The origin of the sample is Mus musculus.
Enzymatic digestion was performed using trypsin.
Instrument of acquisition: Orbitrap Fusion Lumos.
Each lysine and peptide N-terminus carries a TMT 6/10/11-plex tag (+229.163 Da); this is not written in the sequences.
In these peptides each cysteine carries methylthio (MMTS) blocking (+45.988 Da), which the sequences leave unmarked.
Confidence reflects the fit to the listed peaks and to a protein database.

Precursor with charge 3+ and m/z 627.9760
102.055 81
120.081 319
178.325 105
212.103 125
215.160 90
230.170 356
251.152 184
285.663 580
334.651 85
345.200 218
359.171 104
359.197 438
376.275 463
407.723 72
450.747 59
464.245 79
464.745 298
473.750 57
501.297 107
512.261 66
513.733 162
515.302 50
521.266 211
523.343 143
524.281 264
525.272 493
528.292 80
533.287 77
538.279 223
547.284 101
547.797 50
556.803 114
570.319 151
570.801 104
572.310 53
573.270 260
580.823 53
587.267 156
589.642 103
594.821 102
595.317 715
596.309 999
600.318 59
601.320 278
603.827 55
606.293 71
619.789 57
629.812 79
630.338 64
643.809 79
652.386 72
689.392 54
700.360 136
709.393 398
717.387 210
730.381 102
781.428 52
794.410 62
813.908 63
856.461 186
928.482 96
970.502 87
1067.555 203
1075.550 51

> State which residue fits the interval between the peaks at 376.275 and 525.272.
The gap equals 148.997 and corresponds to cysteine (C) with methylthio (MMTS) blocking, which has a residue mass of 148.997.

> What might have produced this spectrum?
RDS(+79.97)FPNFLACK (very high)

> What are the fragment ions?
376.275 y1; 525.272 y2; 596.309 y3; 709.393 y4; 856.461 y5; 970.502 y6; 1067.555 y7; 501.297 b2; 251.152 b2(2+); 334.651 b3(2+); 513.733 b6(2+); 587.267 b7(2+); 643.809 b8(2+); 570.319 b3-H3PO4; 285.663 b3-H3PO4(2+); 717.387 b4-H3PO4; 359.197 b4-H3PO4(2+); 407.723 b5-H3PO4(2+); 928.482 b6-H3PO4; 464.745 b6-H3PO4(2+); 1075.550 b7-H3PO4; 538.279 b7-H3PO4(2+); 594.821 b8-H3PO4(2+); 630.338 b9-H3PO4(2+); 595.317 prec-H3PO4(3+); 212.103 PN internal; 359.171 FPN internal; 120.081 F immonium; 230.170 tag ion

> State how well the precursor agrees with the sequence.
By calculation the m/z is 627.9767, which means an error of -1.2 ppm.

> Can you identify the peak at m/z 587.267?
m/z 587.267, ion b7(2+), the first 7 residues (RDSFPNF), charge 2+.